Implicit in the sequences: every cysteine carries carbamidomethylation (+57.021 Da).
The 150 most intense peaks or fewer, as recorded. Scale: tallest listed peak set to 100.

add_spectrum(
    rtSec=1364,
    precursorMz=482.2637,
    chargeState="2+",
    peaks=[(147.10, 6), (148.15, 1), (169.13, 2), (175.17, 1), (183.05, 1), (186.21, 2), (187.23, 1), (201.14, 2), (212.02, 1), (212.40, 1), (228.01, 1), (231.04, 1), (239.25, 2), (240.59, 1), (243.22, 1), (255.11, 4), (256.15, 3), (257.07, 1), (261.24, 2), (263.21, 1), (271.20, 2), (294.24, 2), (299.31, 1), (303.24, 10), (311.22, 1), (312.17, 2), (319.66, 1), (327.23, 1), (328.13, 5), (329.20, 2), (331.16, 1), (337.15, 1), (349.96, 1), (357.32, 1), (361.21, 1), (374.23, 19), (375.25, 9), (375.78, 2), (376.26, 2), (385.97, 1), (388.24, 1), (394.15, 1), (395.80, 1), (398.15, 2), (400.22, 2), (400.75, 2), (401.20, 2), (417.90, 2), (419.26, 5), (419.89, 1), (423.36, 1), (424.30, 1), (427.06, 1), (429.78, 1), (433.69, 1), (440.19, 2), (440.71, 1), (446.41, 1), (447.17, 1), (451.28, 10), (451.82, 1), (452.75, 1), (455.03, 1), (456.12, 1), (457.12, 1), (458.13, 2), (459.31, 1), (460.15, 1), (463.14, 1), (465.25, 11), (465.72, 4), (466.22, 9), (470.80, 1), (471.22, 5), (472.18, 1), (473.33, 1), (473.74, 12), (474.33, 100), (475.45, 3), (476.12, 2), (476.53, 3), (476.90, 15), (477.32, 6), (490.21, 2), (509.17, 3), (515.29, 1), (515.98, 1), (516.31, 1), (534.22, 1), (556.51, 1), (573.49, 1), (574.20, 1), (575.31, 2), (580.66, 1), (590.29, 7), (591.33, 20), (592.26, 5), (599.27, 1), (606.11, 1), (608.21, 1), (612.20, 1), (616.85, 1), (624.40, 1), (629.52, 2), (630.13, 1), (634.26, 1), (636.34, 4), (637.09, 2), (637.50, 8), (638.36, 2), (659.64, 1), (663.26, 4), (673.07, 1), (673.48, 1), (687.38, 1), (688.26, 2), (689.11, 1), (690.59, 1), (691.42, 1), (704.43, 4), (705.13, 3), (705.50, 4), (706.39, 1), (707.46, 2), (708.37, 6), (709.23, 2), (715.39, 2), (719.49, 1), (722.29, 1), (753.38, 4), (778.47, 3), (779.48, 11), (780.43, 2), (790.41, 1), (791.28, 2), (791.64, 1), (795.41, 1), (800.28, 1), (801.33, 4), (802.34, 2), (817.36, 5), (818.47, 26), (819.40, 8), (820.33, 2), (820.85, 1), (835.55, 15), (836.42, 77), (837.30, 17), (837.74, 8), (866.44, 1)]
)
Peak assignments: y1 147.10, y3 374.23, y5 636.34, y6 707.46, y7 778.47, y8 835.55, b2 186.21, b4 328.13, b6 590.29, b7 704.43, y4-18 471.22, y8-17 818.47, b2-17 169.13, y4-18 isotope 472.18, y8-17 isotope 819.40
Assignment: KGAAFDNIK
P(correct): 0.99
Modified residues: none
Chemical formula: C43H70N12O13
Precursor mass error: -5.9 ppm
Share of listed intensity explained: 18%
Backbone bonds with an ion: 7 of 8
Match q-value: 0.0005
Protein: Uncharacterized protein (AB1Y20_008974, A0AB34K2I1)
Protein positions: 27-35

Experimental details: Source species: Prymnesium parvum. Recorded for this sample: strain: 12B1; material: lyophilized cell pellet; extract: tryptic peptides (urea/SDS lysate). Proteins were cut into peptides with trypsin. The peptide ions were fragmented by CID; the mass spectrometer was Orbitrap Fusion. Fragments were measured at unit resolution, so match them within 0.5 m/z.